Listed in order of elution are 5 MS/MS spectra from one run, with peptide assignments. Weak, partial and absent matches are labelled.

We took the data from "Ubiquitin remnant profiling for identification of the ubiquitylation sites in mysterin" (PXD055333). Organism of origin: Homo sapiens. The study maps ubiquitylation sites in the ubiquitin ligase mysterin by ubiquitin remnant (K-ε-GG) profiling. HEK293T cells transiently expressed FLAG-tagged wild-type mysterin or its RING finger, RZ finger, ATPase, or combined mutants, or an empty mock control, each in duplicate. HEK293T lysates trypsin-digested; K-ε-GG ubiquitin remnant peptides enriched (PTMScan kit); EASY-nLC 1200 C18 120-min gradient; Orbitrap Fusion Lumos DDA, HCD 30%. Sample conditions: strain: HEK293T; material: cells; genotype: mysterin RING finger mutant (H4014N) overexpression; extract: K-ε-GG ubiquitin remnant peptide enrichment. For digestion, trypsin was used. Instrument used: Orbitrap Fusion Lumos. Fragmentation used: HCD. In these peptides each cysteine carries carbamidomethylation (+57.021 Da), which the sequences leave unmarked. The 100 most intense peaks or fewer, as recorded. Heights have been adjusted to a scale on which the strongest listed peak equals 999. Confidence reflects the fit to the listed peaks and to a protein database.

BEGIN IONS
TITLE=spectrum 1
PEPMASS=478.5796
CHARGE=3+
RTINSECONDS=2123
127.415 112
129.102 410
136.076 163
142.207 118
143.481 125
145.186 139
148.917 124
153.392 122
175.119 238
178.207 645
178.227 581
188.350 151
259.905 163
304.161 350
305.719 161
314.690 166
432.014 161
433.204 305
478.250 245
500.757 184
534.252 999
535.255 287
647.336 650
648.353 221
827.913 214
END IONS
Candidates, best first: {"DKEATK(+114.04)LTEER": "70%", "DK(+114.04)EATKLTEER": "30%"}
Too few site-determining ions to place the modification firmly.
From protein: Tyrosine-protein kinase Fyn (FYN, P06241) | Location: 8-18 | Organism: Homo sapiens | Measured neutral mass: 1432.717 Da
Explained peaks, assuming the first:
mz,ion
175.12,y1
304.16,y2
433.20,y3
534.25,y4
535.26,y4 13C
647.34,y5

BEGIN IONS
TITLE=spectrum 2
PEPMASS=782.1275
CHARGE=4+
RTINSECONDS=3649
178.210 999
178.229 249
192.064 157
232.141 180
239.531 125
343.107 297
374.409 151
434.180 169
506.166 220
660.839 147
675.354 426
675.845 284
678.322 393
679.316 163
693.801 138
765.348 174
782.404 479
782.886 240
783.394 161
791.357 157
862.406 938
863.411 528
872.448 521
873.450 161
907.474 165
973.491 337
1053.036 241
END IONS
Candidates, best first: {"K(+114.04)PSPDPALTTKSTLTSSYNCPSPYADGR": "35%", "KPSPDPALTTK(+114.04)STLTSSYNCPSPYADGR": "25%"}
Too few site-determining ions to place the modification firmly.
Measured neutral mass: 3124.481 Da
Explained peaks, assuming the first:
mz,ion
232.14,y2
660.84,b12-NH3^2+
678.32,y6
765.35,y7
862.41,y8
863.41,y8 13C

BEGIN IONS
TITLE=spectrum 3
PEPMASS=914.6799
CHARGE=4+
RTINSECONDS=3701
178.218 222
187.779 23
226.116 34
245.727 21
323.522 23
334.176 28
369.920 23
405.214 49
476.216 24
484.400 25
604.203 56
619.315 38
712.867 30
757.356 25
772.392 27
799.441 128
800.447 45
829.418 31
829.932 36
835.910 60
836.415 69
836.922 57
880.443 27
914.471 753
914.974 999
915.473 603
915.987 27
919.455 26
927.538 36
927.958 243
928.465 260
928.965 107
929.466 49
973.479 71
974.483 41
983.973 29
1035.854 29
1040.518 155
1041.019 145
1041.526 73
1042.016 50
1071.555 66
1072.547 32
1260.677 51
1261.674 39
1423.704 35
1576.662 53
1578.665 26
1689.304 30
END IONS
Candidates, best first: {"KTQPSMVSNPGSCSDPQPSPEMK(+114.04)PHSYLDAIR": "60%"}
Measured neutral mass: 3654.690 Da
Explained peaks:
mz,ion
604.20,internal-PGSCSD
772.39,b7
835.91,y13^2+
836.42,y13^2+ 13C
836.92,y13^2+ 13C2
919.46,y15-NH3^2+
927.96,y15^2+
928.47,y15^2+ 13C
928.97,y15^2+ 13C2
929.47,y15^2+ 13C3
973.48,b9
974.48,b9 13C
1040.52,y17^2+
1041.02,y17^2+ 13C
1041.53,y17^2+ 13C2
1071.56,y9
1576.66,b15

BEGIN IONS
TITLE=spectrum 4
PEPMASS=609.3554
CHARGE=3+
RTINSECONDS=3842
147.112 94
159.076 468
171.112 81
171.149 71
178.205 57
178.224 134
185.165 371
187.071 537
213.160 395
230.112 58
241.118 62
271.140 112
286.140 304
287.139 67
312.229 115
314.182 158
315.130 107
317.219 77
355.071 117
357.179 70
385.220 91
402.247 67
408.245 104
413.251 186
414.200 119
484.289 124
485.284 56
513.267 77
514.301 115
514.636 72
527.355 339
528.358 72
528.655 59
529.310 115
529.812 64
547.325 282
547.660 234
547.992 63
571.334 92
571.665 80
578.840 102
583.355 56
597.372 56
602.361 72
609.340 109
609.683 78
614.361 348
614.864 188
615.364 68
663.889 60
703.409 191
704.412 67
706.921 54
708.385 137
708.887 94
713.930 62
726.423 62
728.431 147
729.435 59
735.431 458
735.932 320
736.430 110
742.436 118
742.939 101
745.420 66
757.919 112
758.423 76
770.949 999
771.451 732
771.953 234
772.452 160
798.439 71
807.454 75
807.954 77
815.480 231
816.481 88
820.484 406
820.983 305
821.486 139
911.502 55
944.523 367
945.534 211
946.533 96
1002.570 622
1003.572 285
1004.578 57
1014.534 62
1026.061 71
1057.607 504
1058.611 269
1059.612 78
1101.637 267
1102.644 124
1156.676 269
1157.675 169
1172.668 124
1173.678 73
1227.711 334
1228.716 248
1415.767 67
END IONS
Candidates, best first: {"VLVVGDAAVGK(+114.04)TSLVQR": "99%"}
Monoisotopic mass: 1825.0421 Da | From protein: Ras-related protein Rab-7L1 (RAB29, O14966) | Location: 10-26 | Organism: Homo sapiens | Measured neutral mass: 1825.044 Da
Explained peaks:
mz,ion
185.17,a2
213.16,b2
312.23,b3
315.13,internal-GDAA
357.18,internal-DAAV
385.22,y3-NH3
402.25,y3
602.36,y5
703.41,y6
704.41,y6 13C
708.39,y13^2+
708.89,y13^2+ 13C
757.92,y14^2+
758.42,y14^2+ 13C
798.44,y15-H2O^2+
807.45,y15^2+
807.95,y15^2+ 13C
1002.57,y8
1003.57,y8 13C
1004.58,y8 13C2
1101.64,y9
1102.64,y9 13C
1172.67,y10
1173.68,y10 13C
1415.77,y13

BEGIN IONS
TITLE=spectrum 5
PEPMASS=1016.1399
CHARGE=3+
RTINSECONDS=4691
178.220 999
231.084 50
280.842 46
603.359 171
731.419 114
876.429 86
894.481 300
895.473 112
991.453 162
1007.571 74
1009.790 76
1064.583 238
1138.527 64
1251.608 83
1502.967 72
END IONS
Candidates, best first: {"EAQRDYLDFLDDEEDQGIYQSK(+114.04)VR": "90%"}
Monoisotopic mass: 3045.3952 Da | From protein: DNA replication licensing factor MCM3 (MCM3, P25205) | Location: 14-37 | Organism: Homo sapiens | Measured neutral mass: 3045.398 Da
Explained peaks:
mz,ion
603.36,y4
731.42,y5
876.43,b7
894.48,y6
991.45,b8
1007.57,y7
1064.58,y8
1138.53,b9
1251.61,b10